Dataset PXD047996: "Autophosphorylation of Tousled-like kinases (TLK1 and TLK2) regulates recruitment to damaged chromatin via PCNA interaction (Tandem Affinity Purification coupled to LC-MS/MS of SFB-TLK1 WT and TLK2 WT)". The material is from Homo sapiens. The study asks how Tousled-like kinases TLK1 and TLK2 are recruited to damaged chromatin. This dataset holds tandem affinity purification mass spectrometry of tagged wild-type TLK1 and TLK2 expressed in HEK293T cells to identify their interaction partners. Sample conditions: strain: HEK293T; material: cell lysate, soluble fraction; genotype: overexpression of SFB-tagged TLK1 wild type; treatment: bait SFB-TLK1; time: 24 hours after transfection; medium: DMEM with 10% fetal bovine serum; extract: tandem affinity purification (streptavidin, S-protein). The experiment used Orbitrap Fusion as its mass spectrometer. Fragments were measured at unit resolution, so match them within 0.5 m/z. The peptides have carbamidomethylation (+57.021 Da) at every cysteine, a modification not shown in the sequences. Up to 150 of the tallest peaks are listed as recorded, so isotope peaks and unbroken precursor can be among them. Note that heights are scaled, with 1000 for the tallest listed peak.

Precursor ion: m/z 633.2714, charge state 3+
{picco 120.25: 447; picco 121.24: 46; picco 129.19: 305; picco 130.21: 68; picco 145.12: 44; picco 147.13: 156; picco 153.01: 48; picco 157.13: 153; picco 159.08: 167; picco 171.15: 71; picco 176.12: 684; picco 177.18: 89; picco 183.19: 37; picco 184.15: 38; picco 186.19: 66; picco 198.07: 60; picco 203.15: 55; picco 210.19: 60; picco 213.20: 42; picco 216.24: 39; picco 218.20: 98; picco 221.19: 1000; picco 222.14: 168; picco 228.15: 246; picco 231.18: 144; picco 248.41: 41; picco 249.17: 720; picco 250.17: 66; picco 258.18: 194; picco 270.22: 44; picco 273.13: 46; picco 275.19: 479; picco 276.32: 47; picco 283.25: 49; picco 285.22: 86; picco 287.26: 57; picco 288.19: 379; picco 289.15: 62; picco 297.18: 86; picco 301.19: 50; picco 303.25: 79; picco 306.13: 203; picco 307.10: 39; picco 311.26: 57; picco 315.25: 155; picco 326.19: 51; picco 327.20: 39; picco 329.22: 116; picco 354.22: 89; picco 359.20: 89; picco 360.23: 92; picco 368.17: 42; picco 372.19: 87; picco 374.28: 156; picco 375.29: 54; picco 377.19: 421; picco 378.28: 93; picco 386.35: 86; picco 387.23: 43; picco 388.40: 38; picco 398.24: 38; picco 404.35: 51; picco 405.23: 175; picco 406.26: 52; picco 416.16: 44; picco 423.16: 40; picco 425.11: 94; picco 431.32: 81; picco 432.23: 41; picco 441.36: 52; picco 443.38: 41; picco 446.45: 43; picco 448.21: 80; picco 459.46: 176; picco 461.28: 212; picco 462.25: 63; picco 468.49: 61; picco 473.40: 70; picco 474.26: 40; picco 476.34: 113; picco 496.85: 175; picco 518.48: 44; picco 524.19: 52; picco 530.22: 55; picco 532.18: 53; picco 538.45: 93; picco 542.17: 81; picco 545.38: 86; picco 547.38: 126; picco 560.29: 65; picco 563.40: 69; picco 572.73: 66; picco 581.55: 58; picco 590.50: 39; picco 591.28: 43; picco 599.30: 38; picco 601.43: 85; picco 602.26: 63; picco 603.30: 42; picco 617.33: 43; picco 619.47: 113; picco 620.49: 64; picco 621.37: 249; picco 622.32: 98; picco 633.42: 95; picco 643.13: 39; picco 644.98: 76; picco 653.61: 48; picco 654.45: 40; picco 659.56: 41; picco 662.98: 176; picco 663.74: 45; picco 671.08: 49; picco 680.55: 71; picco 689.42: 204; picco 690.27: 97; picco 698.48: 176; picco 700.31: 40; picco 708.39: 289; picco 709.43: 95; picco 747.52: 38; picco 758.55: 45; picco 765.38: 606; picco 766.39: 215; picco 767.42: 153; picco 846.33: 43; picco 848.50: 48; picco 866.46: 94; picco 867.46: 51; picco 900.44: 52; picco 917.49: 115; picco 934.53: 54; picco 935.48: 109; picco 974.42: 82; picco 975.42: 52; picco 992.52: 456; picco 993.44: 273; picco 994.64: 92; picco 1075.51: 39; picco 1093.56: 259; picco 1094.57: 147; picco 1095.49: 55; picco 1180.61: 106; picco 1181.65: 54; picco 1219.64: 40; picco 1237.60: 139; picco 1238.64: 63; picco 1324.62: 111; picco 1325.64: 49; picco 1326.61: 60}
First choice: FTGVASGSTGS[+79.9663]TGSCSVGAK (prob. 0.60); alternatively FTGVASGSTGST[+79.9663]GSCSVGAK (prob. 0.20); alternatively FTGVASGST[+79.9663]GSTGSCSVGAK (prob. 0.15)
From protein: Serine/threonine-protein kinase tousled-like 1 (TLK1, Q9UKI8)
Residues: 67-86
Fragment ions under the best match:
221.19 → a2
249.17 → b2
765.38 → y8
275.19 → y3
120.25 → F immonium
377.19 → a4
288.19 → b3-H2O
129.19 → y1-H2O
708.39 → y7
1093.56 → y12-H3PO4
621.37 → y6
766.39 → y8 isotope
461.28 → y5
689.42 → b8-H2O
306.13 → b3
258.18 → y3-NH3
698.48 → y16-H3PO4++
662.98 → y15-H3PO4++
496.85 → y11-H3PO4++
405.23 → b4
374.28 → y4
147.13 → y1
1094.57 → y12-H3PO4 isotope
231.18 → b2-H2O or y5++
1237.60 → y14-H3PO4
619.47 → y14-H3PO4++
476.34 → b5
1324.62 → y15-H3PO4
935.48 → y10-H3PO4
622.32 → y6 isotope
218.20 → y2
690.27 → b8-H2O isotope
709.43 → y7 isotope
866.46 → y9
563.40 → b6
1238.64 → y14-H3PO4 isotope
462.25 → y5 isotope
934.53 → b11-H3PO4
375.29 → y4 isotope
406.26 → b4 isotope
867.46 → y9 isotope
1325.64 → y15-H3PO4 isotope